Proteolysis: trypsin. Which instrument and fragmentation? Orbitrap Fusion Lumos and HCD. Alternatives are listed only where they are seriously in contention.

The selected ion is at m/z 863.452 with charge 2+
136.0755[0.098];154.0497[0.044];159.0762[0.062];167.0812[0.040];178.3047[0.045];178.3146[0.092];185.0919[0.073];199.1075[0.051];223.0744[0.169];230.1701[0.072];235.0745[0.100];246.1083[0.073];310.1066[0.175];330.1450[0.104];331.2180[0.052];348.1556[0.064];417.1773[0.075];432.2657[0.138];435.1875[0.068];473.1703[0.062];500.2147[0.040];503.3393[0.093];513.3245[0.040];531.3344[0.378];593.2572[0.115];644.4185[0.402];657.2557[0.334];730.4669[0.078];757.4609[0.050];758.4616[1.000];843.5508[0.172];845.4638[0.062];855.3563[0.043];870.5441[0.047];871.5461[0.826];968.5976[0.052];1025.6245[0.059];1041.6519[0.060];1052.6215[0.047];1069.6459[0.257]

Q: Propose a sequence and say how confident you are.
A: {"(tmt)-TTVINLPTPSYSM(ox)G": "very high"}

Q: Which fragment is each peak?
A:
* 136.0755 = Imm-Y
* 159.0762 = y2-CH4SO
* 167.0812 = internal PS-H2O
* 185.0919 = internal PS
* 199.1075 = internal PT
* 223.0744 = y2
* 230.1701 = intact tag
* 235.0745 = internal SM(ox)
* 246.1083 = y3-CH4SO
* 310.1066 = y3
* 330.1450 = internal PSY-H2O
* 331.2180 = b1
* 348.1556 = internal PSY
* 432.2657 = b2
* 435.1875 = internal PSYS
* 473.1703 = y4
* 503.3393 = a3
* 513.3245 = b3-H2O
* 531.3344 = b3
* 593.2572 = y6-CH4SO
* 644.4185 = b4
* 657.2557 = y6
* 730.4669 = a5
* 758.4616 = b5
* 843.5508 = a6
* 855.3563 = y8
* 871.5461 = b6
* 968.5976 = b7
* 1041.6519 = a8
* 1052.6215 = b8-NH3
* 1069.6459 = b8

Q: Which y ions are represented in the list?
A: y2, y3, y4, y6 and y8.

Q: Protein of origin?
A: NADP-dependent glyceraldehyde-3-phosphate dehydrogenase (ALDH11A3, Q1WIQ6), residues 483 to 496; the same sequence is also encoded elsewhere (other genes: 2).

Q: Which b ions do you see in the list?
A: b1, b2, b3, b4, b5, b6, b7 and b8.